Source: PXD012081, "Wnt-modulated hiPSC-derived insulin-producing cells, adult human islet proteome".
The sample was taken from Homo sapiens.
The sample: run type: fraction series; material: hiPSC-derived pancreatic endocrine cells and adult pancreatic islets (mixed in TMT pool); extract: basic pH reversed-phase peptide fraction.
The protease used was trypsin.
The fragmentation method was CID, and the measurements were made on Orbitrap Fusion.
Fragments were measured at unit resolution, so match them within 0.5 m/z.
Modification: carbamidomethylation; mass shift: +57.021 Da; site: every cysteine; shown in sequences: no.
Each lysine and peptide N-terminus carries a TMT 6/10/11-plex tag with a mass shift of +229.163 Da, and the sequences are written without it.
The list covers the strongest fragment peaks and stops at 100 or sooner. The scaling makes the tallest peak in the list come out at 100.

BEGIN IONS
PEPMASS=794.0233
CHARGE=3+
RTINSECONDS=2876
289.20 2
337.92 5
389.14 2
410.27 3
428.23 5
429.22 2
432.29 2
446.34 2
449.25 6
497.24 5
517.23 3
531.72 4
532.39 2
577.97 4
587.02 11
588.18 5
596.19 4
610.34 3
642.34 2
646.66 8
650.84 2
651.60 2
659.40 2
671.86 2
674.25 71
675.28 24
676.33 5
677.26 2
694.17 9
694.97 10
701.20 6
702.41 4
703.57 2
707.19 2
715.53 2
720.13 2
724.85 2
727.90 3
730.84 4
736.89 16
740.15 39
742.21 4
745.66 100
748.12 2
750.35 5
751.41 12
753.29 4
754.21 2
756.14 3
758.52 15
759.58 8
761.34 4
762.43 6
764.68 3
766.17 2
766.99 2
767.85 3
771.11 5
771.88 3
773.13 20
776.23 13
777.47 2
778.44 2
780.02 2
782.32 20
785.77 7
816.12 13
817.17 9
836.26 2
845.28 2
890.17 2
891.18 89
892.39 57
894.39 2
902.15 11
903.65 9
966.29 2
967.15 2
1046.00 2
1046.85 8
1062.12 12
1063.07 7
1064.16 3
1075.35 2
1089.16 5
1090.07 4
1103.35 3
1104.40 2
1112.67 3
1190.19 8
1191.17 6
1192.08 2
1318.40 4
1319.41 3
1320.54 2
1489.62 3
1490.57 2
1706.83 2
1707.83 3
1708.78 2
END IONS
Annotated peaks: y6 (674.25); y8 +ID (902.15); y9 +C (1062.12); y9(2+) (531.72); y11(2+) +TQ (646.66); y13(2+) +PT (745.66); b3 +GTE (517.23); b6 +CDV (891.18); b8 +PT (1089.16); b10 +TQ (1318.40); b11(2+) +C (740.15); b18(2+) (1103.35); y7-H2O (771.11); y13-NH3(2+) (736.89); y6+i (675.28); y9+i (1063.07); b8+i (1090.07); b10+i (1319.41)
Candidate peptides: {"GTECDVPTTQCIDPQCGGR": "98%"}
Modified residues: only the fixed ones; Calculated mass: 2379.0456 Da; Precursor error: +1.0 ppm; Explained intensity: 49%; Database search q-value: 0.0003; Taxon: Homo sapiens; Neutral mass: 2379.048 Da